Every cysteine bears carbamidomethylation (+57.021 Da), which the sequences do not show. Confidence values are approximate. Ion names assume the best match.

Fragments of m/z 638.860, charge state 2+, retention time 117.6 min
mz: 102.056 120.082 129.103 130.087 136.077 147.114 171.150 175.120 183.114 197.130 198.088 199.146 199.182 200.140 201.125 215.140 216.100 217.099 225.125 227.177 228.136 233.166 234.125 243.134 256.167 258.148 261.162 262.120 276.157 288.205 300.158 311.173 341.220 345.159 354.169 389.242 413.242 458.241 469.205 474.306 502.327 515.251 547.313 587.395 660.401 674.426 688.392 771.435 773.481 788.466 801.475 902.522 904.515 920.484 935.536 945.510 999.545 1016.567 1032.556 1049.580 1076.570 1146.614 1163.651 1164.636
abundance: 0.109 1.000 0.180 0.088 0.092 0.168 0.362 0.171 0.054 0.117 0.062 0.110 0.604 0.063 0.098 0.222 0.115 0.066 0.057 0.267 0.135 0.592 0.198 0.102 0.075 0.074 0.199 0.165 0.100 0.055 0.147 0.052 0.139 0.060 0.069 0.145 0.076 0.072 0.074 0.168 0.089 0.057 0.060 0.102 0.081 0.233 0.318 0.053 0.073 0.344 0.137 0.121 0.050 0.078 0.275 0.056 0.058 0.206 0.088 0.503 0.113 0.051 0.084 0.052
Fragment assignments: 147.114 (y1 +K); 276.157 (y2 +E); 389.242 (y3 +L); 502.327 (y4 +I); 688.392 (y6 +GE); 801.475 (y7 +I); 902.522 (y8 +T); 1016.567 (y9 +N); 261.162 (b2 +IF); 129.103 (y1-H2O); 130.087 (y1-NH3); 258.148 (y2-H2O); 999.545 (y9-NH3); 1146.614 (y10-NH3); 458.241 (b4-H2O); 233.166 (a2); 300.158 (int IGE); 413.242 (int IGEI); 102.056 (imm E); 120.082 (imm F)
First choice: IFNTIGEILEK (prob. 0.90)
Modifications: none
Calculated mass: 1275.7075 Da
From protein: Cam1-1p (CAM1-1, A0A1D8PNN8)
Species: Candida albicans
Neutral mass: 1275.705 Da
Probable co-eluting peptide: LLNFNSISVIR, charge 2, m/z 638.38; its peaks: 175.120 (y1); 227.177 (b2); 288.205 (y2); 341.220 (b3); 474.306 (y4); 587.395 (y5); 674.426 (y6); 788.466 (y7); 935.536 (y8); 1049.580 (y9)

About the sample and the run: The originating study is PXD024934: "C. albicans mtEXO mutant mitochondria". The sample was taken from Candida albicans. The proteins had been digested by trypsin. Instrument: LTQ Orbitrap Elite, HCD.